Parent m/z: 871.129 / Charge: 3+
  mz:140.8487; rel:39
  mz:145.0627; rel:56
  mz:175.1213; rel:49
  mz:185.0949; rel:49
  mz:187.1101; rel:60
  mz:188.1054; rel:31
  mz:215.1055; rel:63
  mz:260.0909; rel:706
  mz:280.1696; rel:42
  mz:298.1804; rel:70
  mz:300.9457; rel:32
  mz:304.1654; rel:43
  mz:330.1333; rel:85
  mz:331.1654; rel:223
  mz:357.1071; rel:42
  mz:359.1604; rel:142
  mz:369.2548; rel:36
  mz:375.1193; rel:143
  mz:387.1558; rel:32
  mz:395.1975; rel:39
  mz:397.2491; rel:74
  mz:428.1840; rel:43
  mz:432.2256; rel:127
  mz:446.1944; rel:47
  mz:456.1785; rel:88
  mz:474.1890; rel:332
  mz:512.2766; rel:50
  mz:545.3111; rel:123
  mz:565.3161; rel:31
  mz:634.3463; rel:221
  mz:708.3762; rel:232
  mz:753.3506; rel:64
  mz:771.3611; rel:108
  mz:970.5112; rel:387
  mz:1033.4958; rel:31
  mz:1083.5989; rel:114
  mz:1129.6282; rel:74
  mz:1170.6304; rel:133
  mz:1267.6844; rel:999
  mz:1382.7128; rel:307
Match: SLGVHTVISGGQTMNPSTADIVDAIK, 60%
Measured neutral mass: 2610.365 Da
Fragment assignments:
1129.6282 → y11
565.3161 → y11²⁺

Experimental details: Conditions of this sample: material: bacterial cells; medium: meat simulation medium; time: exponential growth phase. Protein digestion was performed with trypsin. MS instrument: Q Exactive HF-X | fragmentation: HCD.